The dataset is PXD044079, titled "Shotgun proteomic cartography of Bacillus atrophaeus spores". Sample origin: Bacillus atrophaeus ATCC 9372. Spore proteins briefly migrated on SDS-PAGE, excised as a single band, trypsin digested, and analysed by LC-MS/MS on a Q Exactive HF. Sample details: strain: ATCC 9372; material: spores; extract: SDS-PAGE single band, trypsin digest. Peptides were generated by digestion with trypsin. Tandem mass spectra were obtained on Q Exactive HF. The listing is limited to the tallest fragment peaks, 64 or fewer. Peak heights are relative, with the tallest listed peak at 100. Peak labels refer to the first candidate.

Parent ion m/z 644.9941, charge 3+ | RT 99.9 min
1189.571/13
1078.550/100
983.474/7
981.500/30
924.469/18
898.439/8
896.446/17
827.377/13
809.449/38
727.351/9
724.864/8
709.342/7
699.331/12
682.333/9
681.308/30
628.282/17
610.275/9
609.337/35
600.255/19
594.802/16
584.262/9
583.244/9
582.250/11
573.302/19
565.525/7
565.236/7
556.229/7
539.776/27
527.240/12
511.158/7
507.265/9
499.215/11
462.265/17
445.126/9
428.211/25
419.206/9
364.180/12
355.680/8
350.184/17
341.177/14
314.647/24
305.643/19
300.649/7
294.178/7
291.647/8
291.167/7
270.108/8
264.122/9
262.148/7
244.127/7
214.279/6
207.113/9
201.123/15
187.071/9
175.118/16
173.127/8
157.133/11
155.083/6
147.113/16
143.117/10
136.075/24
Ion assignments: internal SL-CO (173.127) | y1 (175.118) | internal SL (201.123) | y2 (262.148) | b4-H2O++ (264.122) | internal PGD (270.108) | b5-H2O++ (305.643) | b5++ (314.647) | b6++ (364.180) | b7-H2O++ (419.206) | b7++ (428.211) | y4 (462.265) | b4-H2O (527.240) | y10++ (539.776) | y11-H2O++ (594.802) | y5 (609.337) | b5-H2O (610.275) | b5 (628.282) | b6-H2O (709.342) | b6 (727.351) | y7 (809.449) | y8 (924.469) | y9 (981.500) | y10 (1078.550) | y11-NH3 (1189.571)
Putative peptide: M[+15.9949]FIHT[-18.0106]VQPGDSLFSISR
Reliability: 50%
Other possibilities: nothing close